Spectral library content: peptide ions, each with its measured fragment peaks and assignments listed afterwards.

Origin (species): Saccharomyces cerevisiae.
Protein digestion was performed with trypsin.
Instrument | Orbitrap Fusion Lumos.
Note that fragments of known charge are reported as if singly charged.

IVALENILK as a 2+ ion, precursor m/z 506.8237
185.129 27 int. AL
185.165 558 a2
189.087 127
199.181 32
200.140 76
213.160 210 b2
215.139 33
217.082 28
260.197 64 y2
284.198 54 b3
357.178 46 int. LEN
361.245 29
373.282 31 y3
428.214 70 int. ALEN
487.325 36 y4
496.276 30
501.315 29
513.304 53
524.272 42
541.299 85
597.357 28
616.368 94 y5
630.346 114
632.373 28
671.420 88
694.345 241
729.452 137 y6
741.378 47
759.390 156
770.488 105
800.488 999 y7
805.377 49
823.387 246
846.420 65
885.434 33
899.557 202 y8
910.419 117
949.432 40
993.621 35
1320.641 45
Match probability: 99%